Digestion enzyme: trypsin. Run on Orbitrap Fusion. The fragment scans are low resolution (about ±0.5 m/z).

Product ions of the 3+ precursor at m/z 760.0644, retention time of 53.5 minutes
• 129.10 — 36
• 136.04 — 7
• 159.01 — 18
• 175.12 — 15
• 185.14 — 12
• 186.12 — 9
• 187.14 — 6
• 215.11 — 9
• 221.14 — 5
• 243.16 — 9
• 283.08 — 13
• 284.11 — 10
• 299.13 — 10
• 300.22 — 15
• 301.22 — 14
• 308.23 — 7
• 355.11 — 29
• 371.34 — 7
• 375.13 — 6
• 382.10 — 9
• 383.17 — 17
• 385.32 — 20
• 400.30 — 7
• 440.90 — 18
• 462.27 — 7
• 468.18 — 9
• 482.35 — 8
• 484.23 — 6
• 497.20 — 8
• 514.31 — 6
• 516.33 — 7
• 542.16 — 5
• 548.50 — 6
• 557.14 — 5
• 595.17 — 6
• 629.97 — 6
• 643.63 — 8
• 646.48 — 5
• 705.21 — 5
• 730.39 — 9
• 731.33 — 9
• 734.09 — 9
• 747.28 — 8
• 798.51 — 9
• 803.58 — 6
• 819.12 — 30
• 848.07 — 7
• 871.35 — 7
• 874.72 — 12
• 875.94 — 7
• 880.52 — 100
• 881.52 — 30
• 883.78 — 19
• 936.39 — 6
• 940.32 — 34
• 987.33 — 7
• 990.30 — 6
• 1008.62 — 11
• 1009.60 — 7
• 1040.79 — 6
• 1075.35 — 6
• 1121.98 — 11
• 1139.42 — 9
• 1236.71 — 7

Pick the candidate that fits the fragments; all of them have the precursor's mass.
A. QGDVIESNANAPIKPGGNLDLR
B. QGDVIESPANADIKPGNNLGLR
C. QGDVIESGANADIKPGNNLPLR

Pick C, QGDVIESGANADIKPGNNLPLR. b and y ions that find a matching peak: 12 for A, 8 for B and 15 for C.

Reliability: 0.99
Peak labels: 175.12 y1, 385.32 y3, 880.52 y8, 440.90 y8(2+), 1008.62 y9, 1236.71 y11, 747.28 y14(2+), 819.12 y16(2+), 883.78 y17(2+), 940.32 y18(2+), 400.30 b4, 874.72 y17-18(2+), 283.08 b3-18, 382.10 b4-18, 383.17 b4-17, 881.52 y8 13C, 1009.60 y9 13C